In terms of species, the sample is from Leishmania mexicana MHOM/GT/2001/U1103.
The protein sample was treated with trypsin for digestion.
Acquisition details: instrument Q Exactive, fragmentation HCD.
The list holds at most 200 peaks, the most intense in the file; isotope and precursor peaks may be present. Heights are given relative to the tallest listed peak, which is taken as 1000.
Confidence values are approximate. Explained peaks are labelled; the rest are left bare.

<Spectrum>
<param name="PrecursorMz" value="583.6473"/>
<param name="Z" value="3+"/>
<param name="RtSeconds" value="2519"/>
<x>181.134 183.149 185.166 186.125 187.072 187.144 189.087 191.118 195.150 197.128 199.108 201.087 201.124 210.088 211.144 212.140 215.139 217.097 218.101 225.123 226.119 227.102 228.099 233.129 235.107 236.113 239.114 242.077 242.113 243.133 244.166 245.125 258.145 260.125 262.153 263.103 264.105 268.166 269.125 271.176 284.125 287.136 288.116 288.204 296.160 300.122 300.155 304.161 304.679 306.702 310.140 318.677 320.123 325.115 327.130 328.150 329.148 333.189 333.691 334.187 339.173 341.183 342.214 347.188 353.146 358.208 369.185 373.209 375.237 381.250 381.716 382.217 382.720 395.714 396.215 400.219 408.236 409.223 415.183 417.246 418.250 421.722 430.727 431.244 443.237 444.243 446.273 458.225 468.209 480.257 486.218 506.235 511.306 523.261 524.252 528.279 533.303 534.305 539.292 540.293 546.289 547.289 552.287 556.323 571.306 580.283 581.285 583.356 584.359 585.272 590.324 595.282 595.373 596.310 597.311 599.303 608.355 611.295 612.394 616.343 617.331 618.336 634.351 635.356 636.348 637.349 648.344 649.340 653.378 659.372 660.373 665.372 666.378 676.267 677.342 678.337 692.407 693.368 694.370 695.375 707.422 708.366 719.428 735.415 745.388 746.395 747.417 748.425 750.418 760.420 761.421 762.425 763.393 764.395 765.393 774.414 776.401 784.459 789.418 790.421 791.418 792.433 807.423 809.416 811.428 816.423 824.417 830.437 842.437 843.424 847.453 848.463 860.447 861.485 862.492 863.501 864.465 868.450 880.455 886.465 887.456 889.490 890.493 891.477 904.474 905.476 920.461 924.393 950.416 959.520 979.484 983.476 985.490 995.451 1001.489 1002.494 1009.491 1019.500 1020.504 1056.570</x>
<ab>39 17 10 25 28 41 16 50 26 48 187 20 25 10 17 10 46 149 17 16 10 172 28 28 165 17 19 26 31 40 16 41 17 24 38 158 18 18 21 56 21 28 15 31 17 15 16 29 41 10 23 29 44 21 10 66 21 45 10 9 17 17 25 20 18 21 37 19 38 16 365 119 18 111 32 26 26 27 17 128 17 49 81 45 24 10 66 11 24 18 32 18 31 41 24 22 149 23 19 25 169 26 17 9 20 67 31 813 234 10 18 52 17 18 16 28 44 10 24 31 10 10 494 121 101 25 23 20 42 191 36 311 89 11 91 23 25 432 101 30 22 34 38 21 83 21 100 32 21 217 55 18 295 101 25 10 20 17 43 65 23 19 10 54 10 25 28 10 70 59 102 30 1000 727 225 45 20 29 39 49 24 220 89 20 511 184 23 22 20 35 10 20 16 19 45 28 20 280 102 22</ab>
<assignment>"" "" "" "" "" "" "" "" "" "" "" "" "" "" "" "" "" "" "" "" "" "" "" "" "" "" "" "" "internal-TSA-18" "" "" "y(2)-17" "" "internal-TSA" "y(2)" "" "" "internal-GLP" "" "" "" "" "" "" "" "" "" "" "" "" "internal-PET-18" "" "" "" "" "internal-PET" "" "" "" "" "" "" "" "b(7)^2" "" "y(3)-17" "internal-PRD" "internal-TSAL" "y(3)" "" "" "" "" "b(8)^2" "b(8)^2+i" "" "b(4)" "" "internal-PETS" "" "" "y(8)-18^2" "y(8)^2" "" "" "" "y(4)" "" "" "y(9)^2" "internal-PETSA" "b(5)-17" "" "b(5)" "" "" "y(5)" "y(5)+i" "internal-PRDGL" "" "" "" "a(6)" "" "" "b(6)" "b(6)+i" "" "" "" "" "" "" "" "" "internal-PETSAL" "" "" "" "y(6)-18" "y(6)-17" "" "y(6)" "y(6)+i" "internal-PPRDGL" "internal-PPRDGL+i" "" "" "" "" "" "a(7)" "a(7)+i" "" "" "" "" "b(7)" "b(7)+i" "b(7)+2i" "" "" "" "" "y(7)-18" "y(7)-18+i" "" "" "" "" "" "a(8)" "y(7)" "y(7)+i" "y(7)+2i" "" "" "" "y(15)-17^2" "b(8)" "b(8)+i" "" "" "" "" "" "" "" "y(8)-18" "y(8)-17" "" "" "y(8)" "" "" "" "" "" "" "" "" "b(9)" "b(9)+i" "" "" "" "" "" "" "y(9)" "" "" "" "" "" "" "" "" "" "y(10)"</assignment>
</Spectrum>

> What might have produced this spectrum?
GPPRDGLPVPETSALSR (high)

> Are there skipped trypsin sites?
1 altogether: after R4.

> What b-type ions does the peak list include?
b4, b5, b6, b7, b8 and b9.

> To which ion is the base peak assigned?
The ion observed at m/z 860.447 is y(8). It represents the last 8 residues (PETSALSR), charge 1+.